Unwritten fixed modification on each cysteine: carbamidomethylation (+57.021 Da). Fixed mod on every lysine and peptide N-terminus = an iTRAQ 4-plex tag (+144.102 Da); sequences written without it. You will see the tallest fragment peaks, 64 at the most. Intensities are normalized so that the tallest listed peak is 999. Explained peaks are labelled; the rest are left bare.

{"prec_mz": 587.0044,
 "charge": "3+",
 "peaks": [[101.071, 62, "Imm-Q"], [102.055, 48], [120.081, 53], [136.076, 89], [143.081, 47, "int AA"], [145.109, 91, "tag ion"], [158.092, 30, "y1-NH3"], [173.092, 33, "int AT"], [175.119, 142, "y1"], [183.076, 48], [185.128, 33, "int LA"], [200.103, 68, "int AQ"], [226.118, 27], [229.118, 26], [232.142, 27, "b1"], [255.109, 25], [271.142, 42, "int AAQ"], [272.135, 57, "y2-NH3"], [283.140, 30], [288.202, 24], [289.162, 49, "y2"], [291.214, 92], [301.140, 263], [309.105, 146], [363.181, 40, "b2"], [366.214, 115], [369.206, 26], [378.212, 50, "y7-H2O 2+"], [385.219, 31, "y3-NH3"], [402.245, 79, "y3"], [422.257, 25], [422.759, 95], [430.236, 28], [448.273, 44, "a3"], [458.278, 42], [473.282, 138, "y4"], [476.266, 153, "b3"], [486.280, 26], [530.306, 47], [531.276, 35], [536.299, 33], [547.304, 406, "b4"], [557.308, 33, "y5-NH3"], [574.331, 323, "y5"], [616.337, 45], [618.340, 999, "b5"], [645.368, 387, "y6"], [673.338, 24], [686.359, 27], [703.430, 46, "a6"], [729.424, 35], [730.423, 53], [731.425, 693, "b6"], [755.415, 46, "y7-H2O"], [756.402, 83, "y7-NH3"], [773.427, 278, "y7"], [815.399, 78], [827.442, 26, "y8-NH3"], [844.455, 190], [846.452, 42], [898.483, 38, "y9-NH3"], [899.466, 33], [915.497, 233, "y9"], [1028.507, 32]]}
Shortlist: {"SMLAALIAAQATALNR": "99%"}
Mass error: -1.7 ppm
Explained intensity: 72%
Backbone bonds with an ion: 14 of 15
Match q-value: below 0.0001
Measured neutral mass: 1757.991 Da
Order taken from the database: none

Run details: Sample source (organism): Mus musculus. Experimental condition: material: sperm; itraq mix: Cmtm4 knockout and wild type. Digested with trypsin. What were the spectra measured on? Q Exactive.